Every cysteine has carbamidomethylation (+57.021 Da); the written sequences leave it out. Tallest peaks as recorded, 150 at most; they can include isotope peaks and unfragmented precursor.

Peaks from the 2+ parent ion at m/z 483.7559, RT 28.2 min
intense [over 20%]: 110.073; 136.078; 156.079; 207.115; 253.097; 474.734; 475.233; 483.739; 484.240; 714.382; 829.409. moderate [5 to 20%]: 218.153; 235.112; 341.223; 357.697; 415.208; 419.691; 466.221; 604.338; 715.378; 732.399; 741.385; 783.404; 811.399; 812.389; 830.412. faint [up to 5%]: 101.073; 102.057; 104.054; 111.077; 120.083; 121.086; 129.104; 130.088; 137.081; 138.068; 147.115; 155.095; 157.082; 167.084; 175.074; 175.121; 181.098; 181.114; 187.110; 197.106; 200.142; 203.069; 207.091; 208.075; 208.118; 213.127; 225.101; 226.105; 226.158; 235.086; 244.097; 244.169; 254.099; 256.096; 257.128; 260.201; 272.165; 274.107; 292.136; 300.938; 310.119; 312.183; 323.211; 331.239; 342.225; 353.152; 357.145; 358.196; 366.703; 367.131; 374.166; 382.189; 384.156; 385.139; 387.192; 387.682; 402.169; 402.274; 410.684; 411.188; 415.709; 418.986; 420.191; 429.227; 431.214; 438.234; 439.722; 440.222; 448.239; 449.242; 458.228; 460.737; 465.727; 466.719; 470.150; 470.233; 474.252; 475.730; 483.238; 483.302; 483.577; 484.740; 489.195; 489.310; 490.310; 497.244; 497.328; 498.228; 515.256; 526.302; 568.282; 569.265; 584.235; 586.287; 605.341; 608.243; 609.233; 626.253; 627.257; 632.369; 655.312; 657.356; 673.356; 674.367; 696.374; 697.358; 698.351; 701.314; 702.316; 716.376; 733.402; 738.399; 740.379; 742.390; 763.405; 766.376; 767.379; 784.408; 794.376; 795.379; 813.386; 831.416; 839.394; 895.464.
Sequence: AYQDSALAK
Assignment confidence: 0.99
Calculated monoisotopic mass: 965.4818 Da | Precursor error: +16.0 ppm | Intensity explained: 22% | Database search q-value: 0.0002 | Measured neutral mass: 965.497 Da | Order not fixed by the main ion series: none
Peaks accounted for: 101.073: Q immonium; 129.104: y1-H2O; 130.088: y1-NH3; 136.078: Y immonium; 137.081: Y immonium iso1; 147.115: y1; 200.142: y2-H2O; 207.115: a2; 208.118: a2 iso1; 218.153: y2; 235.112: b2; 256.096: int(DSA-H2O); 272.165: int(SAL); 274.107: int(DSA); 331.239: y3; 357.697: y7-H2O(2+); 358.196: y7-H2O(2+) iso1; 366.703: y7(2+); 387.192: int(DSAL); 402.169: int(QDSA); 402.274: y4; 439.722: y8-NH3(2+); 440.222: y8-NH3(2+) iso1; 448.239: y8(2+); 489.310: y5; 490.310: y5 iso1; 604.338: y6; 605.341: y6 iso1; 714.382: y7-H2O; 732.399: y7; 733.402: y7 iso1; 895.464: y8

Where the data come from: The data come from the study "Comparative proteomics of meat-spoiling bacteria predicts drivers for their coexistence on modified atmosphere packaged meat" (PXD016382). Conditions of this sample: material: bacterial cells; medium: meat simulation medium; time: exponential growth phase. Proteolysis: trypsin. How were the spectra acquired? On Q Exactive HF-X, using HCD.